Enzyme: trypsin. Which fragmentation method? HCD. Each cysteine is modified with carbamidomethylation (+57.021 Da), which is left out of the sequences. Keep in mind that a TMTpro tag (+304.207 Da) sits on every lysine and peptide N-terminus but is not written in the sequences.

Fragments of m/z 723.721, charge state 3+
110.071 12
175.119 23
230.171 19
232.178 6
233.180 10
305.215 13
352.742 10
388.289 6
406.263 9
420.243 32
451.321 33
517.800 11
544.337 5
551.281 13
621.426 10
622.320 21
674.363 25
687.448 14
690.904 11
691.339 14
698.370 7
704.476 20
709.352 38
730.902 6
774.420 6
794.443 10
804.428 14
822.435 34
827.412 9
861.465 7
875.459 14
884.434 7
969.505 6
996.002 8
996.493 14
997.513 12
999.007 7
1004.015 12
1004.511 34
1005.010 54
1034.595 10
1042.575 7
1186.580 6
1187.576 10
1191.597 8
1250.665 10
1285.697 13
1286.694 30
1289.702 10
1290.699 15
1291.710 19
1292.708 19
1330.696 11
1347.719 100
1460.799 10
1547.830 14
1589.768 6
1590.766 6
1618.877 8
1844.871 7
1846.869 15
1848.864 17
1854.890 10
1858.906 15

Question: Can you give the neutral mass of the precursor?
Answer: 2168.141 Da, i.e. (m/z − 1.00728) × 3.

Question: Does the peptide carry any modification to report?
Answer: Nope.

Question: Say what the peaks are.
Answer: y(9) 1347.719 | b(4) 709.352 | b(5) 822.435 | b(1) 420.243 | y(9)^2 674.363 | y(1) 175.119 | b(3) 622.320 | y(3) 704.476 | y(13)^2 875.459 | y(11) 1547.830 | b(4)-H2O 691.339 | b(5)-H2O 804.428 | y(3)-NH3 687.448 | tag ion 305.215 | b(2) 551.281 | y(9)-NH3 1330.696 | y(6)^2 517.800 | y(6) 1034.595 | y(10) 1460.799 | y(8) 1250.665 | a(5) 794.443 | y(3)^2 352.742 | y(12) 1618.877 | y(10)^2 730.902 | y(11)^2 774.420

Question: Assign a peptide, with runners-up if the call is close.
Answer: DMASLPSESNEPKR
Match confidence: 99%
Other candidates: none

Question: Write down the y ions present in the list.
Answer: y1, y3, y6, y8, y9, y10, y11, y12 and y13.

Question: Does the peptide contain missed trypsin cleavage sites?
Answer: The number of missed sites is 1: after K13.